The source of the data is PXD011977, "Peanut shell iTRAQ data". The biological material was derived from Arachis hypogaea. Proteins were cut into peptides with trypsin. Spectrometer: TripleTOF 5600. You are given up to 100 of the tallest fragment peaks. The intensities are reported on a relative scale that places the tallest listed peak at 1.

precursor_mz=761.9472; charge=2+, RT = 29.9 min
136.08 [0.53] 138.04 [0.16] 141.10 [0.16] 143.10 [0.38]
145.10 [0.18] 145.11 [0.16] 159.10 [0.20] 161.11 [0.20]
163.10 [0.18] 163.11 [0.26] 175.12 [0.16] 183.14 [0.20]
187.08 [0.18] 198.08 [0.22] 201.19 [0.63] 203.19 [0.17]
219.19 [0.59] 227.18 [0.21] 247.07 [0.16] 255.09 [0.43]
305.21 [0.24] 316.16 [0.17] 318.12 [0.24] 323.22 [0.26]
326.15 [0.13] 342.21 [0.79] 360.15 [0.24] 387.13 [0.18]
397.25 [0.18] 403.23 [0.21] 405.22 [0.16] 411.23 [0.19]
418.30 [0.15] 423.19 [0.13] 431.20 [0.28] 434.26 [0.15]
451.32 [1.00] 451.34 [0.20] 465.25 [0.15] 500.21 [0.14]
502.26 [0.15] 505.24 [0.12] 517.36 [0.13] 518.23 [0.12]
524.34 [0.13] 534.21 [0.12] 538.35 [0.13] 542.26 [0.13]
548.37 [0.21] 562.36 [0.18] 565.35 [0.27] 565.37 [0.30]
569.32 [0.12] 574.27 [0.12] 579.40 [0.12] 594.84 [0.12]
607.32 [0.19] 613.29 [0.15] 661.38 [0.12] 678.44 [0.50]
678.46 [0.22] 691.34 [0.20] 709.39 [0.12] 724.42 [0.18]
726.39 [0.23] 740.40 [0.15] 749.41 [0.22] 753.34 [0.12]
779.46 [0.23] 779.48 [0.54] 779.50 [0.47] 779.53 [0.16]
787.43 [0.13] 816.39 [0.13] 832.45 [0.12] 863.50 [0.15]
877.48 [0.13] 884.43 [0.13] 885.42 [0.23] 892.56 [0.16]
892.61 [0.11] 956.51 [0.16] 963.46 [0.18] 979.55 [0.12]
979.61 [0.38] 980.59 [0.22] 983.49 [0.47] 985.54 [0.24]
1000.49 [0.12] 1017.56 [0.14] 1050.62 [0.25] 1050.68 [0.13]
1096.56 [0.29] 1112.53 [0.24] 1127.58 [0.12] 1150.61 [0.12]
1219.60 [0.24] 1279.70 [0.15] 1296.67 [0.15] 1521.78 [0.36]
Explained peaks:
mz,ion
451.32,y_1 +K(itraq8)
678.44,y_3 +LN
779.48,y_4 +T
892.56,y_5 +I
979.61,y_6 +S
227.18,b_2 +IL
342.21,b_3 +D
1279.70,y_9-17
613.29,b_6-18
726.39,b_7-18
305.21,intact tag
Call: ILDMASITLNK(itraq8)
Confidence: 0.99
Other candidates: -
Mass error: +3.6 ppm
Matched intensity: 20%
Cleavages seen: 7 of 10
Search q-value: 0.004